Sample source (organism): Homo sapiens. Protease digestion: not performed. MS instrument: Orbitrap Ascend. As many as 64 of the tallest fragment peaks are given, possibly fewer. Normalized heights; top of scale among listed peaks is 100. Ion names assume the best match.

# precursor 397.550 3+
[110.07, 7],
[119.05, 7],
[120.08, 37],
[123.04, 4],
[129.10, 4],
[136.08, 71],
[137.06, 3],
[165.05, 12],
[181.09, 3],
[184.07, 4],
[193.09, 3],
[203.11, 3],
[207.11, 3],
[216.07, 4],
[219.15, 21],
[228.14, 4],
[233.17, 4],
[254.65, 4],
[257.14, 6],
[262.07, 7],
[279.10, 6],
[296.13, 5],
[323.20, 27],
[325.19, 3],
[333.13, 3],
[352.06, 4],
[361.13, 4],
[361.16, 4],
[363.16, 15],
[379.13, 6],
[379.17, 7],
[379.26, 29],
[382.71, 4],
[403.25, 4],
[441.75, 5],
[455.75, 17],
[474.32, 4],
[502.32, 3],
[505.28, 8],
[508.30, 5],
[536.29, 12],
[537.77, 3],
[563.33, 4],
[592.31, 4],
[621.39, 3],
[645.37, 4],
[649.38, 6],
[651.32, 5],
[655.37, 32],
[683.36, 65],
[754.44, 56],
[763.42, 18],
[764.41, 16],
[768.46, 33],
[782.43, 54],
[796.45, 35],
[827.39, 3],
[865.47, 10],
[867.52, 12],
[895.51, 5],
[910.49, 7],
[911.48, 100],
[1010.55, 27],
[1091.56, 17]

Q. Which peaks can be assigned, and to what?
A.
ion	m/z
imm. H	110.07
imm. F	120.08
imm. Y	136.08
a2	219.15
y2-NH3	279.10
y2	296.13
b8^2	505.28
internal-LREH	536.29
y8-NH3^2	537.77
b5	645.37
a6	754.44
b6	782.43
a7	867.52
b7	895.51
y8	1091.56

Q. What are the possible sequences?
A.
1. VFLREHLNY	confident, 98%

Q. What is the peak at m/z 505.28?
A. m/z 505.28 is due to b8^2, that is, the first 8 residues (VFLREHLN), charge 2+.